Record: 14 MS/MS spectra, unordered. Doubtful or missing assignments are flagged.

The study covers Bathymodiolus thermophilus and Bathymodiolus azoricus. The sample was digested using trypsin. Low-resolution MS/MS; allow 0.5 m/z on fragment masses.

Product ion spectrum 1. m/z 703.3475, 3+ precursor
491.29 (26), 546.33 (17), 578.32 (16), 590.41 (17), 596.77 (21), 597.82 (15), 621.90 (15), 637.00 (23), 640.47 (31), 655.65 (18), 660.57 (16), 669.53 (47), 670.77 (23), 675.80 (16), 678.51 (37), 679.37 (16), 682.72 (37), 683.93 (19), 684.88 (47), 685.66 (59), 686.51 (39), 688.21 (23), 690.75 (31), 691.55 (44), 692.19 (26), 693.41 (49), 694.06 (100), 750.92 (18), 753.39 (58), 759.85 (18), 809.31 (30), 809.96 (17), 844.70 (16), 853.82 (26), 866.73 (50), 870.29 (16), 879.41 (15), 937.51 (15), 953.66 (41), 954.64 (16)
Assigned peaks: 491.29: y4; 578.32: b10^2+; 590.41: y5; 621.90: b11^2+; 678.51: b12^2+; 753.39: y6; 759.85: b13^2+; 809.31: y14^2+ or b14^2+; 866.73: y15^2+ or y7; 879.41: b8; 953.66: y8; 954.64: y8 isotope
Candidate: TFKDSDGQLYSLYVDTQK
Match confidence: highly likely
Other candidates: none in contention

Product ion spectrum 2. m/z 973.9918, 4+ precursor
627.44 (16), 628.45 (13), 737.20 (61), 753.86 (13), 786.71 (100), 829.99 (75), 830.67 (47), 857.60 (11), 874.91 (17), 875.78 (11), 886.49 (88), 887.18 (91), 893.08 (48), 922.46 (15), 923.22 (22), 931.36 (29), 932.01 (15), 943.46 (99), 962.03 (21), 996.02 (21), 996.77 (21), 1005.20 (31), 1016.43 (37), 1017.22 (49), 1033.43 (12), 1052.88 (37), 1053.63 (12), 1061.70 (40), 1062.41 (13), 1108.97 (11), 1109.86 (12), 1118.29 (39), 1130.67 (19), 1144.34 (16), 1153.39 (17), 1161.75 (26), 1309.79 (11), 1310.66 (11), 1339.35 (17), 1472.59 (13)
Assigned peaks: 737.20: y13^2+; 786.71: y14^2+; 829.99: y15^2+; 874.91: b15^2+; 886.49: b8; 931.36: b16^2+; 943.46: y17^2+; 996.02: b17-H2O^2+; 1005.20: b17^2+; 1016.43: y18^2+; 1033.43: b9; 1061.70: b18^2+; 1108.97: b19-H2O^2+; 1118.29: b19^2+; 1130.67: y20^2+ or y10-H2O; 1161.75: b20^2+; 1309.79: y23^2+; 1472.59: y13
Candidate: LSLGQHSYFNQDDQDLFLLSVPINTTSYEIHGIK
Match confidence: highly likely
Other candidates: none in contention

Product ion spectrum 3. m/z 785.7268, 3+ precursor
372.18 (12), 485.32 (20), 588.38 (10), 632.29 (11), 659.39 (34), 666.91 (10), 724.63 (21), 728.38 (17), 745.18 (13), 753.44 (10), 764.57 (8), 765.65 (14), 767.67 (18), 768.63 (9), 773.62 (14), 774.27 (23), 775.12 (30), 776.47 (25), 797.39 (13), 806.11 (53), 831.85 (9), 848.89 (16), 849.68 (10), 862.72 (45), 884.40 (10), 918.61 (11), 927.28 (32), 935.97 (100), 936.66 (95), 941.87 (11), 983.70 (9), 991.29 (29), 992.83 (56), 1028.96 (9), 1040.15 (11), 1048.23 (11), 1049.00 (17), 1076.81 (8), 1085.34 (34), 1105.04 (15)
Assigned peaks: 372.18: b4; 485.32: b5; 588.38: y5; 632.29: b6; 659.39: y6; 666.91: y12^2+; 724.63: y13^2+; 728.38: b7-NH3; 806.11: y14^2+; 848.89: b15^2+; 862.72: y15^2+; 884.40: b16^2+; 918.61: y8; 935.97: y16^2+; 941.87: b17^2+; 991.29: b18^2+; 992.83: y17^2+; 1085.34: y19^2+; 1105.04: b20^2+
Candidate: VSNAIFIYDKDGNQMANVDLK
Match confidence: almost certain
Other candidates: none in contention

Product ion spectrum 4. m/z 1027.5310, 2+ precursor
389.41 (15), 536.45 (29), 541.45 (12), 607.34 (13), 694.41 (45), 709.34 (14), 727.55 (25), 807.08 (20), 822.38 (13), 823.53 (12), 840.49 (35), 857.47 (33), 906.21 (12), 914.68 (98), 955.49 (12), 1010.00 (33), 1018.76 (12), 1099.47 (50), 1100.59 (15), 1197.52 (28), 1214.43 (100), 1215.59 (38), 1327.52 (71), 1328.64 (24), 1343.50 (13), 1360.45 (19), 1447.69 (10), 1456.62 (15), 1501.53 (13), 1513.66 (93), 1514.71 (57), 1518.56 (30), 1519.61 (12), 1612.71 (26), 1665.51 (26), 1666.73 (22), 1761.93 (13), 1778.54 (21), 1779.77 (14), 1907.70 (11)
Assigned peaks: 389.41: y3; 536.45: y4; 541.45: b5 or y9-H2O^2+; 607.34: y5; 694.41: y6; 709.34: b7-H2O; 727.55: b7; 807.08: y14^2+; 822.38: b8-H2O; 840.49: b8; 857.47: y7; 914.68: y16^2+; 955.49: b9; 1018.76: precursor-H2O^2+; 1099.47: y9; 1100.59: y9 isotope; 1197.52: b11; 1214.43: y10; 1215.59: y10 isotope; 1327.52: y11; 1328.64: y11 isotope; 1343.50: b12-NH3; 1360.45: b12; 1447.69: b13; 1456.62: y12; 1501.53: b14-NH3; 1513.66: y13; 1514.71: y13 isotope; 1518.56: b14; 1519.61: b14 isotope; 1612.71: y14; 1665.51: b15; 1761.93: b16-NH3; 1907.70: b17
Candidate: LISQVGEIDNQYSAFIEK
Match confidence: almost certain
Other candidates: none in contention

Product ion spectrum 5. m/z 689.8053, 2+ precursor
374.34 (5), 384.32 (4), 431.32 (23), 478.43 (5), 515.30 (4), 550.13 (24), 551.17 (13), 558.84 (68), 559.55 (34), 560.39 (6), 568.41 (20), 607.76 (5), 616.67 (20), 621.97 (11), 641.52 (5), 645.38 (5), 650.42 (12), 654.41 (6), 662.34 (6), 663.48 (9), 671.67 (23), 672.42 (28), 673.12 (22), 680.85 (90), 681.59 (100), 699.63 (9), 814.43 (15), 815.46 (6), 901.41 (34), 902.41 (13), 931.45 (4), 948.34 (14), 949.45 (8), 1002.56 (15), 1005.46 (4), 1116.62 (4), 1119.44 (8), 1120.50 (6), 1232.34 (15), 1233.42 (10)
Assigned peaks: 374.34: y3; 431.32: y4; 558.84: y10^2+; 568.41: y5; 616.67: y11^2+ or b11^2+; 662.34: b6-H2O; 680.85: precursor-H2O^2+; 814.43: y7; 815.46: y7 isotope; 901.41: y8; 902.41: y8 isotope; 931.45: b8-NH3; 948.34: b8; 949.45: b8 isotope; 1002.56: y9; 1005.46: b9; 1116.62: y10; 1119.44: b10; 1120.50: b10 isotope
Candidate: FDNTSDMHGNIK
Match confidence: almost certain
Other candidates: none in contention

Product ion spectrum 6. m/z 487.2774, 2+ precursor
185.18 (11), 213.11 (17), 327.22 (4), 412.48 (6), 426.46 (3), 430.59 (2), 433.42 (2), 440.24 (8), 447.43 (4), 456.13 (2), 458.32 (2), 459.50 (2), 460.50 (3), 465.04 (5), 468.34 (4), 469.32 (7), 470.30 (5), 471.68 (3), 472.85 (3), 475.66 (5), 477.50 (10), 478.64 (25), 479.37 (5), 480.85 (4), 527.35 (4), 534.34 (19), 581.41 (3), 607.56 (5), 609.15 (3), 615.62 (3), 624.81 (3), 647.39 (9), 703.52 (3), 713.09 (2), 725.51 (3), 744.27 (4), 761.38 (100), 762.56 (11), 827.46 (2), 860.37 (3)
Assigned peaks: 185.18: a2; 213.11: b2; 327.22: b3; 440.24: b4; 527.35: b5; 534.34: y4; 647.39: y5; 761.38: y6; 762.56: y6 isotope; 827.46: b7
Candidate: LVNLSWNK
Match confidence: almost certain
Other candidates: none in contention

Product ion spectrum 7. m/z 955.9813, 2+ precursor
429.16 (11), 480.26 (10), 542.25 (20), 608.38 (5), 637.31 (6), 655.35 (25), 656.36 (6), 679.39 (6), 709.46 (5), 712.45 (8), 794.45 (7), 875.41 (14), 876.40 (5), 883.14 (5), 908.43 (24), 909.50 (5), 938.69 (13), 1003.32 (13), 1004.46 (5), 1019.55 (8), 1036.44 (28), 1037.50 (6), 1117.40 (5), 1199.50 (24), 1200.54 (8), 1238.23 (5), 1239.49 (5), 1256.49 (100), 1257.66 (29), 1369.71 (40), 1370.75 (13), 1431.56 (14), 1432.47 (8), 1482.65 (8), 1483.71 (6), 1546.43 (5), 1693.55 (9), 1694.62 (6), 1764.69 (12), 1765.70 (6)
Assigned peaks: 429.16: b4; 480.26: y4; 542.25: b5; 608.38: y5; 637.31: b6-H2O; 655.35: b6; 656.36: b6 isotope; 679.39: y6; 712.45: b7; 794.45: y7; 875.41: b8; 876.40: b8 isotope; 908.43: y8; 909.50: y8 isotope; 1003.32: b9; 1004.46: b9 isotope; 1036.44: y9; 1037.50: y9 isotope; 1117.40: b10; 1199.50: y10; 1200.54: y10 isotope; 1239.49: y11-NH3; 1256.49: y11; 1257.66: y11 isotope; 1369.71: y12; 1370.75: y12 isotope; 1431.56: b13; 1432.47: b13 isotope; 1482.65: y13; 1483.71: y13 isotope; 1546.43: b14; 1693.55: b15; 1694.62: b15 isotope; 1764.69: b16; 1765.70: b16 isotope
Candidate: ITDVIIGYQNDAQDFAK
Match confidence: almost certain
Other candidates: none in contention

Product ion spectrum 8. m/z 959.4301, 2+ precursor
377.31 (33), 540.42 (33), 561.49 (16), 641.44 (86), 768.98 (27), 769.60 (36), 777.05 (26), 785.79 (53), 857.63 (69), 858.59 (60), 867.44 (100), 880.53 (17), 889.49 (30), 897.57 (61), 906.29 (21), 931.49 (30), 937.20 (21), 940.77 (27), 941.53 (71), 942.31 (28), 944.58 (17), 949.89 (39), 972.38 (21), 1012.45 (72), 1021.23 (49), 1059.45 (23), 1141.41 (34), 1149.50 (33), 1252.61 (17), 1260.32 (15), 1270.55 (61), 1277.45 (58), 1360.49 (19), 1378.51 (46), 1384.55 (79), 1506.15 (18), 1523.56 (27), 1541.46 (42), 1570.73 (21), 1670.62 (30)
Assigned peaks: 377.31: y3; 540.42: y4; 641.44: y5; 769.60: y7; 777.05: y13-H2O^2+ or b6; 785.79: y13^2+; 867.44: y14^2+; 880.53: y8-NH3; 889.49: b7-NH3; 897.57: y8; 906.29: b7; 1012.45: y9; 1021.23: b8; 1141.41: y10; 1149.50: b9; 1252.61: y11-H2O; 1260.32: b11-NH3; 1270.55: y11; 1277.45: b11; 1360.49: b12-H2O; 1378.51: b12; 1384.55: y12; 1523.56: b13-H2O; 1541.46: b13; 1570.73: y13; 1670.62: b14
Candidate: AIYWNEEDQGATYETK
Match confidence: almost certain
Other candidates: none in contention

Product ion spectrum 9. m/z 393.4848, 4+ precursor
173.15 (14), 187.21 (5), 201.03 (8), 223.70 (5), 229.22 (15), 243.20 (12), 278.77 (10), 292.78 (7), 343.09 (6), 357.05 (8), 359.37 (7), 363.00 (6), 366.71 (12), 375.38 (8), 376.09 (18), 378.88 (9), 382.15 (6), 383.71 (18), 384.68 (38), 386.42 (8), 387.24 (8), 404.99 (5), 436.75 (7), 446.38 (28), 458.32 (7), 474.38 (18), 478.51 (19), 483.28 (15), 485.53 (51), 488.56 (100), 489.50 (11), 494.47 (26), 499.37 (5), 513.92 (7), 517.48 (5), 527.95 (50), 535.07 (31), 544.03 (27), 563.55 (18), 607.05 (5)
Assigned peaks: 223.70: y4^2+; 229.22: y2-NH3; 243.20: b5^2+; 292.78: b6^2+; 343.09: b3; 359.37: y3; 376.09: b11^3+; 446.38: y4; 478.51: b9^2+; 494.47: y9^2+; 499.37: y5-H2O; 517.48: y5; 527.95: b10^2+; 544.03: y10^2+; 563.55: b11^2+; 607.05: b12^2+
Candidate: VKDAAVNKEVASLVK
Match confidence: almost certain
Other candidates: none in contention

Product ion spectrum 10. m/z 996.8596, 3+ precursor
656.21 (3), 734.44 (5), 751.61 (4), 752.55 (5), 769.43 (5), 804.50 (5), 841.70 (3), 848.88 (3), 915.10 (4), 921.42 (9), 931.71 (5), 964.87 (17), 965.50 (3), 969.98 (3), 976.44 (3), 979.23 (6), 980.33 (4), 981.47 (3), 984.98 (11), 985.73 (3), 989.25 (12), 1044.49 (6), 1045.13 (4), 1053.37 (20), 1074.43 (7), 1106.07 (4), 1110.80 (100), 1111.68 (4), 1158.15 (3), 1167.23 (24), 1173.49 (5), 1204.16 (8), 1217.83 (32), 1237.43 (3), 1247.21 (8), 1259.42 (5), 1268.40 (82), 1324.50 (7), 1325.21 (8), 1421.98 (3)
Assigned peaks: 656.21: b6; 752.55: b7-NH3; 804.50: y6; 921.42: y24^3+; 989.25: y17^2+; 1053.37: y18^2+; 1110.80: y19^2+; 1167.23: y20^2+; 1217.83: y21^2+; 1268.40: y22^2+; 1421.98: b25^2+
Candidate: LNLITTIDQPTQAQNLAYADRPAWFK
Match confidence: highly likely
Other candidates: none in contention

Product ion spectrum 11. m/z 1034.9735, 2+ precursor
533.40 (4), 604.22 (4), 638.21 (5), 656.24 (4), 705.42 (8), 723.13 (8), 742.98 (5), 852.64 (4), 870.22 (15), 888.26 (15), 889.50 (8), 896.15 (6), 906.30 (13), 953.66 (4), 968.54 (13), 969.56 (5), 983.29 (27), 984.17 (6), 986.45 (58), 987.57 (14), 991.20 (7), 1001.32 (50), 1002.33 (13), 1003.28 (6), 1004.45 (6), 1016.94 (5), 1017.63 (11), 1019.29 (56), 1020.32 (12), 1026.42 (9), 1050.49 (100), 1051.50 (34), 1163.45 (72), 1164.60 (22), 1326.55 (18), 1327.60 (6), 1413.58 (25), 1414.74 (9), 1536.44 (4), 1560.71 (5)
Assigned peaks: 604.22: y5; 638.21: b5-H2O; 656.24: b5; 705.42: y6; 888.26: b7-H2O; 906.30: b7; 1001.32: b8-H2O; 1002.33: b8-H2O isotope; 1019.29: b8; 1020.32: b8 isotope; 1050.49: y9; 1051.50: y9 isotope; 1163.45: y10; 1164.60: y10 isotope; 1326.55: y11; 1327.60: y11 isotope; 1413.58: y12; 1414.74: y12 isotope; 1560.71: y13
Candidate: MFETFSYLPTM(+15.99)TAEQTR
Match confidence: almost certain
Other candidates: none in contention

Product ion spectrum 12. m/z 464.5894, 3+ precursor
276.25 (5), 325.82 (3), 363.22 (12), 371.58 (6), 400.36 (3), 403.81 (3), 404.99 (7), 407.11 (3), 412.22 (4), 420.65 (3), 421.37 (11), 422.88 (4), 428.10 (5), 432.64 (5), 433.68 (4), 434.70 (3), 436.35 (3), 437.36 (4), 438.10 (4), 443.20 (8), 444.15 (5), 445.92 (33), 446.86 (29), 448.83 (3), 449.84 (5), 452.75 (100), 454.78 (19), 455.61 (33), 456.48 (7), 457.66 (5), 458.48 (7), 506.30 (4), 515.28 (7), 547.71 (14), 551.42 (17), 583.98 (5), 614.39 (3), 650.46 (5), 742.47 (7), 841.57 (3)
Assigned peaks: 276.25: y2; 325.82: y6^2+; 363.22: y3; 421.37: b8^2+; 551.42: y5; 650.46: y6; 742.47: b7; 841.57: b8
Candidate: VKENATVVSTSTR
Match confidence: highly likely
Other candidates: none in contention

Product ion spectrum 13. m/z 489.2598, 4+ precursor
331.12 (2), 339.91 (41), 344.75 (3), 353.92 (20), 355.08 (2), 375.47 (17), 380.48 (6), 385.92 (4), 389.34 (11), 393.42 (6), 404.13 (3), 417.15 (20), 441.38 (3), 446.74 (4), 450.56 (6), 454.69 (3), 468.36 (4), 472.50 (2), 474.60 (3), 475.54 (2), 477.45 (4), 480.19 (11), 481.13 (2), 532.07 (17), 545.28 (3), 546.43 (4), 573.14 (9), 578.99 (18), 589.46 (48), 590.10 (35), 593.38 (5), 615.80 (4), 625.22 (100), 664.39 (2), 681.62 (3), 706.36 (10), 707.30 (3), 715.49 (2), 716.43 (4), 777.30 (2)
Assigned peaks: 353.92: b6^2+; 389.34: b7^2+; 417.15: y11^3+; 446.74: b8^2+; 532.07: y9^2+; 578.99: y15^3+; 589.46: y10^2+; 625.22: y11^2+; 681.62: y12^2+; 706.36: b6; 707.30: b6 isotope; 777.30: b7
Candidate: GYKEDLADYEIKPTALK
Match confidence: almost certain
Other candidates: none in contention

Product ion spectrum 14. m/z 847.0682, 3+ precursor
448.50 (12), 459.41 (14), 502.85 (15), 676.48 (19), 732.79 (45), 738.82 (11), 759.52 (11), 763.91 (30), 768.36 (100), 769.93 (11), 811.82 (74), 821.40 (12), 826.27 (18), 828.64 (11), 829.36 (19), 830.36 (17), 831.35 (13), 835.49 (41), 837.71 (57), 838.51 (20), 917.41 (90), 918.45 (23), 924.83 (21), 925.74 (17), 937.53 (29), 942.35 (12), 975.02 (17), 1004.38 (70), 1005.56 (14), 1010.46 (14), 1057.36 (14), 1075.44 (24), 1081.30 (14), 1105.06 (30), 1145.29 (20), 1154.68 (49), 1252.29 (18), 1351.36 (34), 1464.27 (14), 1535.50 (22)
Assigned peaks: 459.41: y9^2+; 502.85: y10^2+; 676.48: b12^2+; 732.79: b13^2+; 759.52: b14-H2O^2+; 768.36: b14^2+; 811.82: b15^2+; 917.41: y9; 918.45: y9 isotope; 937.53: y18-H2O^2+; 1004.38: y10; 1005.56: y10 isotope; 1057.36: y11-H2O; 1075.44: y11; 1105.06: b21^2+; 1154.68: b22^2+; 1252.29: b11; 1351.36: b12; 1535.50: b14
Candidate: TMQDGDLNYDVVIASPDAM(+15.99)GVVGR
Match confidence: about even
Other candidates: none in contention